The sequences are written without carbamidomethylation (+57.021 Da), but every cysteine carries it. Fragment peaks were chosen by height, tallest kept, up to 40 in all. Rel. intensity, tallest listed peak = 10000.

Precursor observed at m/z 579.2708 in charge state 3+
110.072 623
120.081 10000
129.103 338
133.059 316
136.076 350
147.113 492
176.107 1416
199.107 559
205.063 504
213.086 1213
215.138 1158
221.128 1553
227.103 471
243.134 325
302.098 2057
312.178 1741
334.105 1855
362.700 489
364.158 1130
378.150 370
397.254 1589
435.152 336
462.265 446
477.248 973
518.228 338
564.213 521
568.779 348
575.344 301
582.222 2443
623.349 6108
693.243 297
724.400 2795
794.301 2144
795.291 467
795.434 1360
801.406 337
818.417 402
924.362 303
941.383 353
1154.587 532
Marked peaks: 147.11 y1 +K, 397.25 y3 +HI, 623.35 y5 +PE, 312.18 y5^2, 724.40 y6 +T, 362.70 y6^2, 795.43 y7 +A, 1154.59 y10 +PDF, 582.22 b5, 794.30 b7 +PD, 941.38 b8 +F, 129.10 y1-18, 378.15 b3-18, 564.21 b5-18, 221.13 a2, 199.11 int TP, 205.06 int M(ox)G, 213.09 int PD, 227.10 int EP, 334.11 int M(ox)GE, 364.16 int PEH, 435.15 int TM(ox)GE, 477.25 int PEHI, 110.07 Imm-H, 120.08 Imm-F
First choice: FTM(ox)GEPDFATPEHIK (0.99)
Mods: oxidation on M3
Elemental formula: C78H114N18O25S
Calculated mass: 1734.7923 Da
Intensity explained: 82%
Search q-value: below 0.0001
Source protein: Aminotransferase (BSQ49_02385, A0A3Q8CLB4)
Residues: 36-50
Order not shown by the fragments: F1-E5, P6-D7, P11-E12, H13-I14

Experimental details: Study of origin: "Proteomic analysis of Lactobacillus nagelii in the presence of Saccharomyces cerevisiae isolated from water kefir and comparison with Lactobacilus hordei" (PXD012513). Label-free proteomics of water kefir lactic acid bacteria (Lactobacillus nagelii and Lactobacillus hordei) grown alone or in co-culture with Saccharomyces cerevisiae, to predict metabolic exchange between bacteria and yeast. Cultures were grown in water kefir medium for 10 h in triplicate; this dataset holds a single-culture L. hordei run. Protease: trypsin. The peptide ions were fragmented by HCD; the mass spectrometer was Q Exactive HF.